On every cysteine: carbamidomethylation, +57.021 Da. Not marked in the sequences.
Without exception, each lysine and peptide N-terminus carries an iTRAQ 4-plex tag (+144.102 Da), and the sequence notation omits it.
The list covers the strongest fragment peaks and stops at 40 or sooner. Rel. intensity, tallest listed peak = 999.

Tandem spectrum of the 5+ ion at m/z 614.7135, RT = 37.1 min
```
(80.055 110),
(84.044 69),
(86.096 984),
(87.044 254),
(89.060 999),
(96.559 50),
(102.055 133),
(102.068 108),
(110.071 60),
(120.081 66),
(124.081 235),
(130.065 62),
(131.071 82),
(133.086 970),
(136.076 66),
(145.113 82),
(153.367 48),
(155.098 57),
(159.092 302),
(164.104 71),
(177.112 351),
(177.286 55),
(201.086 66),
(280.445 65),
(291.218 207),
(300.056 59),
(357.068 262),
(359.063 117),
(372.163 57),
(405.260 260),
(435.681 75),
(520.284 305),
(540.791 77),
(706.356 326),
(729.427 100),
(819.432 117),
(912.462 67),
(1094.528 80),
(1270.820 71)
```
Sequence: DLFEGLLVSDLDGHPAPGVAESWDNK
Conf.: low
Neutral mass: 3068.531 Da
Ions assigned:
- imm(E-H2O), 84.044
- imm(L/I), 86.096
- imm(E), 102.055
- imm(H), 110.071
- imm(F), 120.081
- imm(W), 159.092
- y1, 291.218
- y2, 405.260
- b3, 520.284
- b5, 706.356
- b6, 819.432
- b16++, 912.462

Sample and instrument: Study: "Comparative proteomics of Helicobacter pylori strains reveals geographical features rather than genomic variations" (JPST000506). Conditions of this sample: organism: Helicobacter pylori. Proteins were digested with trypsin.